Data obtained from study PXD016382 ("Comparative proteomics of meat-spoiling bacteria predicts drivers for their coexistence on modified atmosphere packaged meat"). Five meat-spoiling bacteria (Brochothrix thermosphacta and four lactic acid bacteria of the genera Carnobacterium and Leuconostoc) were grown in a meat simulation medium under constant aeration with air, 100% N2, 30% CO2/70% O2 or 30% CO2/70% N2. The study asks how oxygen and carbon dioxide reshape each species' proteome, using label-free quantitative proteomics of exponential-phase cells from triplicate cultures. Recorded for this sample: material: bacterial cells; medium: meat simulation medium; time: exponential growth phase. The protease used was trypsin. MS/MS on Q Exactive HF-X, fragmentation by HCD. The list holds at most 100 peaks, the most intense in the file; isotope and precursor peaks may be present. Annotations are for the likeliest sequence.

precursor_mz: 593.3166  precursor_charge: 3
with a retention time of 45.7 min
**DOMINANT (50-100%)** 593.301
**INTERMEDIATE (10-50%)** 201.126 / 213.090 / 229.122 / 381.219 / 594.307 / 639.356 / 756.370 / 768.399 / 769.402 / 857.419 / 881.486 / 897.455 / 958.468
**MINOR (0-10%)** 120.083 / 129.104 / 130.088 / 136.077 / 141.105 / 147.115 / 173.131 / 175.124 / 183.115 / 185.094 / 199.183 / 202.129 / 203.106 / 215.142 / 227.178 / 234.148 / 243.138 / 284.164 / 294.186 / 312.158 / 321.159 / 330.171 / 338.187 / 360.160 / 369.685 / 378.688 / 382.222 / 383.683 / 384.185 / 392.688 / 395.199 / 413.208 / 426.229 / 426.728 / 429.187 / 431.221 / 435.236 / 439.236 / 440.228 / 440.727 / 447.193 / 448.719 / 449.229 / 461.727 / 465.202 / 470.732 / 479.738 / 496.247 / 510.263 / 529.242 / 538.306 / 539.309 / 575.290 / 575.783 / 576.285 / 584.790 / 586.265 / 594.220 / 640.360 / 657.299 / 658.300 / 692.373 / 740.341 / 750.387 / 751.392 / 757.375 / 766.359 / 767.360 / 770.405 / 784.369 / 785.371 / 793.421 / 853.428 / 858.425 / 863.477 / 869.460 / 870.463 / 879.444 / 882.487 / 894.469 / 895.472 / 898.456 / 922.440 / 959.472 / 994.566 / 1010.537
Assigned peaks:
- 175.124: y1 +R
- 338.187: y2 +Y
- 439.236: y3 +T
- 538.306: y4 +V
- 639.356: y5 +T
- 768.399: y6 +E
- 881.486: y7 +I
- 994.566: y8 +L
- 529.242: b5
- 586.265: b6 +G
- 784.369: b8 +PT
- 392.688: b8²⁺
- 897.455: b9 +L
- 449.229: b9²⁺
- 1010.537: b10 +I
- 321.159: y2-NH3
- 750.387: y6-H2O
- 863.477: y7-H2O
- 766.359: b8-H2O
- 383.683: b8-H2O²⁺
- 879.444: b9-H2O
- 440.228: b9-H2O²⁺
- 869.460: a9
- 136.077: Y immonium
- 384.185: b8-H2O²⁺ iso1
- 440.727: b9-H2O²⁺ iso1
- 539.309: y4 iso1
- 640.360: y5 iso1
- 751.392: y6-H2O iso1
- 767.360: b8-H2O iso1
- 769.402: y6 iso1
- 770.405: y6 iso2
- 785.371: b8 iso1
- 870.463: a9 iso1
- 882.487: y7 iso1
- 898.456: b9 iso1
Top hit: ARDGEGPTLIETVTYR
Estimated probability: 0.99
Modifications: none
Calculated monoisotopic mass: 1776.9006 Da
Precursor mass error: +15.4 ppm
Share of listed intensity explained: 32%
Bonds covered: 10 of 15
Measured neutral mass: 1776.928 Da
Further peaks fit a co-eluting peptide: DLTTVM[+15.9949]SEFK, charge 2, m/z 593.80; its peaks: y1 147.115, b2 229.122, y2 294.186, b3 330.171, b4 431.221, y4 510.263, y5 657.299, y6 756.370, y7 857.419, y8 958.468